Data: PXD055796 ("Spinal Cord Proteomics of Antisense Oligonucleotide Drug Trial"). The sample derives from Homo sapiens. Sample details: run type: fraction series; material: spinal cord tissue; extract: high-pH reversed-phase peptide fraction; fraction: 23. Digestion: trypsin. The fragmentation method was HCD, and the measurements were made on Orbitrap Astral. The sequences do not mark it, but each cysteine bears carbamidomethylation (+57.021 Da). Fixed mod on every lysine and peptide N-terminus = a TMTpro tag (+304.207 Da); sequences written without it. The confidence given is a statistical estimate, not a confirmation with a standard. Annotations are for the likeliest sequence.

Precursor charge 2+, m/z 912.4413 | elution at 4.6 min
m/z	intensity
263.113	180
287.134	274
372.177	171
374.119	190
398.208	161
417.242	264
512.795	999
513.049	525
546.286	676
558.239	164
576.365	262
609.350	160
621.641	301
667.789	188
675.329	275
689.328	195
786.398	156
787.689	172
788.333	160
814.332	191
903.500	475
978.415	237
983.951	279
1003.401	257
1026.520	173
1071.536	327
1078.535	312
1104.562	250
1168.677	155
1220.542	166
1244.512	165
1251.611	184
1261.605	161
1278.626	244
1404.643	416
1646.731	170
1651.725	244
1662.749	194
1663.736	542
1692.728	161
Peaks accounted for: y3 +LER = 417.24 | y4 +E = 546.29 | y5 +E = 675.33 | y8 +GMD = 978.42 | y12 = 1404.64 | y2-NH3 = 287.13 | a3 = 576.37 | int EEL = 372.18 | int DEE = 374.12
Ranked matches:
1. DAINQGMDEELER	99%
Modifications: only the fixed ones
Precursor mass error: -0.6 ppm
Intensity explained: 26%
Bond coverage: 5 of 12
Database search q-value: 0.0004
From protein: Pyruvate dehydrogenase E1 component subunit beta, mitochondrial (PDHB, P11177)
Residues: 37-49
Order taken from the database: A2-Q5, G6-D8, L11-R13